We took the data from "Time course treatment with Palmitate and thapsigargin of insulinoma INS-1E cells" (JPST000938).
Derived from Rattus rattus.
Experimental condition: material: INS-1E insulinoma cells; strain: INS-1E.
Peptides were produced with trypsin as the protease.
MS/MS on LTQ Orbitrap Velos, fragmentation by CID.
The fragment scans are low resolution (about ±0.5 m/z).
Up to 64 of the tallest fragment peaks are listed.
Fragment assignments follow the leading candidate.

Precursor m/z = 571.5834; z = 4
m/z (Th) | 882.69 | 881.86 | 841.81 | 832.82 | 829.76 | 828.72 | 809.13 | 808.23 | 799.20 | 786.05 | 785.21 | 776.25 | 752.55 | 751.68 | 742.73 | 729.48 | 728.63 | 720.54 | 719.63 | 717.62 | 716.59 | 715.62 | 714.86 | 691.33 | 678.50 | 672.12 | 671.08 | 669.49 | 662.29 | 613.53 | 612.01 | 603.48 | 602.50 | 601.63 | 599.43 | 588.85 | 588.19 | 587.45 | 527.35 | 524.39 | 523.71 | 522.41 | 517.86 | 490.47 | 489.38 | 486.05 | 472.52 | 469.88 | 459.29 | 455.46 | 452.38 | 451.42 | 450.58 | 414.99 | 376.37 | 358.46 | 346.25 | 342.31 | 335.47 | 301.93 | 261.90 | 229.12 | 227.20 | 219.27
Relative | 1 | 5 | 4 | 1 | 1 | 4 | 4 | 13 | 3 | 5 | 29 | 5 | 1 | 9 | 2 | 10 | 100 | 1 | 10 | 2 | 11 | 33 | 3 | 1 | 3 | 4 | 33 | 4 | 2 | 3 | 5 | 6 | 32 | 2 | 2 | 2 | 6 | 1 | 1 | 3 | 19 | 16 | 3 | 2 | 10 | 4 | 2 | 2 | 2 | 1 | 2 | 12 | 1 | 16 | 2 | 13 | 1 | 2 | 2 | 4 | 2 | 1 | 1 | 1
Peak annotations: y1 = 451.42; y2 = 522.41; y3 = 669.49; y5²⁺ = 469.88; y8²⁺ = 613.53; y9²⁺ = 671.08; y10²⁺ = 728.63; y11²⁺ = 785.21; y11³⁺ = 523.71; b1 = 376.37; b2 = 489.38; b3 = 602.50; b4 = 715.62; b4²⁺ = 358.46; b5 = 828.72; b5²⁺ = 414.99; b11²⁺ = 751.68; b12²⁺ = 808.23; y10-H2O²⁺ = 719.63; y1 13C = 452.38; b2 13C = 490.47; b3 13C = 603.48; b4 13C = 716.59; b5 13C = 829.76
First choice: (+304.21)-AILILDN(+0.98)DGDRLFAK(+304.21)
Match confidence: highly likely, 95%
Calculated mass: 2282.3096 Da; Error: -2.2 ppm; Intensity explained: 78%; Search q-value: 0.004; Source protein: Coatomer subunit zeta (Copz1, A0A8I6GK73); Residues the ladder does not order: D8-D10